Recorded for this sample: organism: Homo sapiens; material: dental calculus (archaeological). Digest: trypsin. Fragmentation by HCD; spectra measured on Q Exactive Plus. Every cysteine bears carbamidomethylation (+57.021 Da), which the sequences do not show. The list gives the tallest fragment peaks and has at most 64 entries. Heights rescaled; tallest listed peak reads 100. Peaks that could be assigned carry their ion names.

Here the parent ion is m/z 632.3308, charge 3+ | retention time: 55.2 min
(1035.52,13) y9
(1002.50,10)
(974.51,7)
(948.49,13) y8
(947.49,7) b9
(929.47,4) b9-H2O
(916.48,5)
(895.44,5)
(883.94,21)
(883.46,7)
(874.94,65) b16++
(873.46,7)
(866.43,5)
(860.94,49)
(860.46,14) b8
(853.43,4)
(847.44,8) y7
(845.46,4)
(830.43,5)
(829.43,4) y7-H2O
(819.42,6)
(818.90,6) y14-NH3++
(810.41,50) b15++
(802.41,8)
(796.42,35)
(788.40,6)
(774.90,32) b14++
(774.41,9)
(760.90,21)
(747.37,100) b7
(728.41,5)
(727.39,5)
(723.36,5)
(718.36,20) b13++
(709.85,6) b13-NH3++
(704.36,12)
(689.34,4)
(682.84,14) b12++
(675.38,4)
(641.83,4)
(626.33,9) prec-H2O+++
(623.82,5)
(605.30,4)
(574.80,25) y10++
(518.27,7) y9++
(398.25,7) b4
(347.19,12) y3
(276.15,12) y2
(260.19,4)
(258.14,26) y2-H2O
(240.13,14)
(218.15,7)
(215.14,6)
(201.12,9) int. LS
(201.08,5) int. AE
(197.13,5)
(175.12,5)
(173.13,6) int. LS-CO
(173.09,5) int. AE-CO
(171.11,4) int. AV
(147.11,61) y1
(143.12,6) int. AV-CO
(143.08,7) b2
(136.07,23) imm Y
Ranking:
- AAVRAYDLSTCRALAEK - high, 99%
Chemical formula: C80H135N25O26S | Calculated monoisotopic mass: 1893.9731 Da | Intensity explained: 65% | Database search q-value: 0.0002 | Residues whose order the peaks leave open: V3-R4, A5-D7, C11-R12